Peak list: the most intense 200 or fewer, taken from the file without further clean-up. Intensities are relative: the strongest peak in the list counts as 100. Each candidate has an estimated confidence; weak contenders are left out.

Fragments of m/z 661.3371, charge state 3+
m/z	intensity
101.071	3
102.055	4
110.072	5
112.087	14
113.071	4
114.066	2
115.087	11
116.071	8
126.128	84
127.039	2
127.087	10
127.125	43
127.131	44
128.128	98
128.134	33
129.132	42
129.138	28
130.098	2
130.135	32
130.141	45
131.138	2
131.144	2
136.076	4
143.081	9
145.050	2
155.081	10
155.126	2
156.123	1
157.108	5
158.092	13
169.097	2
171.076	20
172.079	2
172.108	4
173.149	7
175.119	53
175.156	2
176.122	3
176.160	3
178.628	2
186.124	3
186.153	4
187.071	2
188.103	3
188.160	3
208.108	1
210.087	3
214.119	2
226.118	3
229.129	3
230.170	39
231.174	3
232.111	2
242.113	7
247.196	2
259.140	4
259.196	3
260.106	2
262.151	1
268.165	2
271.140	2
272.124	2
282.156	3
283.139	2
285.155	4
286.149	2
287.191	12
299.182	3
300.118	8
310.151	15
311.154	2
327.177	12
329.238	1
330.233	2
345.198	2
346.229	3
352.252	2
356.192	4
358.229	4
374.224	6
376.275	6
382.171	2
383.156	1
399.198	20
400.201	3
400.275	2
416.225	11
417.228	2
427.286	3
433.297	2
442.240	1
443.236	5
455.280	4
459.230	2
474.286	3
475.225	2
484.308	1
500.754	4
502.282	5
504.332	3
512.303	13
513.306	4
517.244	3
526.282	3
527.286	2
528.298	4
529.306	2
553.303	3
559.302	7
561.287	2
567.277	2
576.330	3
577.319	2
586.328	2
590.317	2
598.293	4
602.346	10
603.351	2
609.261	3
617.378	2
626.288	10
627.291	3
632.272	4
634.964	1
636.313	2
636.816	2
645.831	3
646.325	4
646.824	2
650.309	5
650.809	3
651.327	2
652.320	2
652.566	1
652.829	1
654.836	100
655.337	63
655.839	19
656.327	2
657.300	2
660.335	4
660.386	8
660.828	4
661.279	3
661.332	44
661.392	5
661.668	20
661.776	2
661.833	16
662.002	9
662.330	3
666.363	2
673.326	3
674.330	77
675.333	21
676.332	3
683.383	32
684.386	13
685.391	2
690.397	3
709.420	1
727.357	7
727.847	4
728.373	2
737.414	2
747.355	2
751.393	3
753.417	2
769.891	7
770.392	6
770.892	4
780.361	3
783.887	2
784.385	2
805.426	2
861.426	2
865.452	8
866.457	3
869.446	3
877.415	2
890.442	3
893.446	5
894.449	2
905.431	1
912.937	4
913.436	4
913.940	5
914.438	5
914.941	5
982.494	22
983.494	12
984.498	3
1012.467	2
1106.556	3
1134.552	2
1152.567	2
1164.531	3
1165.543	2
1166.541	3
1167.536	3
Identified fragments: 175.119 (y1 +R), 416.225 (y4 +P(+15.99)GA), 586.328 (y6 +GL), 683.383 (y7 +P), 869.446 (y9 +GE), 982.494 (y10 +P(+15.99)), 654.836 (y13 2+ +P(+15.99)GR), 287.191 (b1 +(+229.16)-G), 374.224 (b2 +S), 502.282 (b3 +Q), 559.302 (b4 +G), 674.330 (b5 +D), 500.754 (b8 2+ +P(+15.99)GR), 650.309 (b11 2+ +P(+15.99)GE), 783.887 (b14 2+ +PGL), 157.108 (y1-H2O), 158.092 (y1-NH3), 229.129 (y2-NH3), 286.149 (y3-NH3), 399.198 (y4-NH3), 285.155 (y6-NH3 2+), 666.363 (y7-NH3), 561.287 (y11-NH3 2+), 645.831 (y13-H2O 2+), 646.325 (y13-NH3 2+), 657.300 (b5-NH3), 1152.567 (b10-H2O), 259.196 (a1), 346.229 (a2), 474.286 (a3), 661.332 (parent 3+), 127.087 (int. PG-CO), 143.081 (int. P(+15.99)G-CO), 155.081 (int. PG), 171.076 (int. P(+15.99)G), 187.071 (int. GE), 242.113 (int. P(+15.99)GA), 268.165 (int. PGL), 300.118 (int. P(+15.99)GE), 327.177 (int. P(+15.99)GR), 567.277 (int. P(+15.99)GEPGL), 626.288 (int. P(+15.99)GRP(+15.99)GE), 101.071 (imm Q), 102.055 (imm E), 112.087 (imm R-NH3), 230.170 (whole tag), 126.128 (reporter ion), 127.125 (reporter ion), 127.131 (reporter ion), 128.128 (reporter ion), 128.134 (reporter ion), 129.132 (reporter ion), 129.138 (reporter ion), 130.135 (reporter ion), 130.141 (reporter ion), 131.138 (reporter ion), 131.144 (reporter ion), 172.079 (int. P(+15.99)G isotope), 176.122 (y1 isotope), 231.174 (whole tag isotope), 400.201 (y4-NH3 isotope), 417.228 (y4 isotope), 627.291 (int. P(+15.99)GRP(+15.99)GE isotope), 646.824 (y13-NH3 2+ isotope), 650.809 (b11 2+ isotope), 655.337 (y13 2+ isotope), 655.839 (y13 2+ 2nd isotope), 661.668 (parent 3+ isotope), 662.002 (parent 3+ 2nd isotope), 662.330 (parent 3+ 3rd isotope), 675.333 (b5 isotope), 676.332 (b5 2nd isotope), 684.386 (y7 isotope), 685.391 (y7 2nd isotope), 784.385 (b14 2+ isotope), 983.494 (y10 isotope), 984.498 (y10 2nd isotope)
Assignment: (+229.16)-GSQGDP(+15.99)GRP(+15.99)GEPGLP(+15.99)GAR (favoured, 70%)
Neutral mass: 1980.989 Da

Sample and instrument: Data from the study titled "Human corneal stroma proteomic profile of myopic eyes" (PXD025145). Sample origin: Homo sapiens. Sample details: run type: fraction series; material: corneal stroma tissue (surgical lenticule); clinical group: myopia; tmt channels: low myopia (3 pools) and high myopia (3 pools); fraction: fraction 2. Proteins were proteolysed with trypsin. How were the spectra acquired? On Q Exactive, using HCD.